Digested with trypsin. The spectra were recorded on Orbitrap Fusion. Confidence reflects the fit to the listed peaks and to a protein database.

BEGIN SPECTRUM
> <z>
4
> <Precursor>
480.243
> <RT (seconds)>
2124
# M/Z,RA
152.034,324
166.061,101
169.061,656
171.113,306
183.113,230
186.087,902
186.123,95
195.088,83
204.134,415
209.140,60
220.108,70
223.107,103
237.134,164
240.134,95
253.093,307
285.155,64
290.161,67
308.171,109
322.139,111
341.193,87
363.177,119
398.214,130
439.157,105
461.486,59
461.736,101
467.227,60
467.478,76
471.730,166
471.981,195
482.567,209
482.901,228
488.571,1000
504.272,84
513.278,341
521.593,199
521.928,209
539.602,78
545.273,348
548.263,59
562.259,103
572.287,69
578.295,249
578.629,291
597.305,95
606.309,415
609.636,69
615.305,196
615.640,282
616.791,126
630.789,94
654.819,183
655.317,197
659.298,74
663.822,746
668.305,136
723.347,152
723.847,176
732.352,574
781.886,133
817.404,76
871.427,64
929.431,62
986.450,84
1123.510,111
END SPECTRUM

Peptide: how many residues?
Number of residues: 18.

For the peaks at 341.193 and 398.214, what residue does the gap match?
Spacing 57.021 -> glycine (G), residue mass 57.021.

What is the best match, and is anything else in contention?
GQVAVHDGEIRTQEGHGK - 99%

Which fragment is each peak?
{"b2-NH3": 169.061, "internal VA": 171.113, "b2": 186.087, "y2-H2O": 186.123, "internal GH": 195.088, "y2": 204.134, "internal VH-CO": 209.140, "internal VH": 237.134, "internal HD": 253.093, "b3": 285.155, "internal AVH": 308.171, "y3": 341.193, "y4": 398.214, "internal HDGE": 439.157, "y13 3+": 488.571, "y9-H2O 2+": 504.272, "y9 2+": 513.278, "y14 3+": 521.593, "y14 3+ isotope": 521.928, "y15 3+": 545.273, "y16 3+": 578.295, "y16 3+ isotope": 578.629, "y11-H2O 2+": 597.305, "y11 2+": 606.309, "y12-H2O 2+": 654.819, "y6": 655.317, "y12 2+": 663.822, "y13-H2O 2+": 723.347, "y13-H2O 2+ isotope": 723.847, "y13 2+": 732.352, "y14 2+": 781.886, "y15 2+": 817.404}

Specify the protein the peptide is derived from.
D-hydantoinase/dihydropyrimidinase (hydA, Q5LSI5, Ruegeria pomeroyi), residues 431 to 448.

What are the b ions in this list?
b2 and b3.

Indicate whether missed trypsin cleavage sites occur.
The missed-cleavage count is 1, with no cut after R11.